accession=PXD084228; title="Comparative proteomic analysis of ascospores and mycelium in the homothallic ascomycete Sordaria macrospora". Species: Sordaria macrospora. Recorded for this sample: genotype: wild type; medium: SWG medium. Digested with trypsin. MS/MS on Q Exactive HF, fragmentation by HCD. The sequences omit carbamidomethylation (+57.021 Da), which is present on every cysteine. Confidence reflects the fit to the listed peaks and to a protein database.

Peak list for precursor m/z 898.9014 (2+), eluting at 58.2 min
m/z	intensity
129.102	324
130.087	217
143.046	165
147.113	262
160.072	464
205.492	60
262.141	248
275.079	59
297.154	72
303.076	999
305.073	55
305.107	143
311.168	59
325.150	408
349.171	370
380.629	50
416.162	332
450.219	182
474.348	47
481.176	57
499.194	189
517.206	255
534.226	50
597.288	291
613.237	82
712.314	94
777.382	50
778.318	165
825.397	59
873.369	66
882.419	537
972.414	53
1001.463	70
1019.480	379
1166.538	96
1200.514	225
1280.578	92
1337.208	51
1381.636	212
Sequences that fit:
#1 [+27.9949]-NCLTNFHGLDFTSDK: 0.90
Theoretical neutral mass: 1795.7835 Da
Mass error: +2.6 ppm
Matched intensity: 78%
Organism: Sordaria macrospora
Neutral mass: 1795.788 Da
Residues the ladder does not order: none
Identified fragments:
- 129.102: y1-H2O
- 130.087: y1-NH3
- 143.046: b1
- 147.113: y1
- 262.141: y2
- 275.079: a2
- 303.076: b2
- 349.171: y3
- 416.162: b3
- 450.219: y4
- 499.194: b4-H2O
- 517.206: b4
- 597.288: y5
- 613.237: b5-H2O
- 712.314: y6
- 778.318: b6
- 825.397: y7
- 882.419: y8
- 1001.463: y9-H2O
- 1019.480: y9
- 1166.538: y10
- 1200.514: b10
- 1280.578: y11
- 1381.636: y12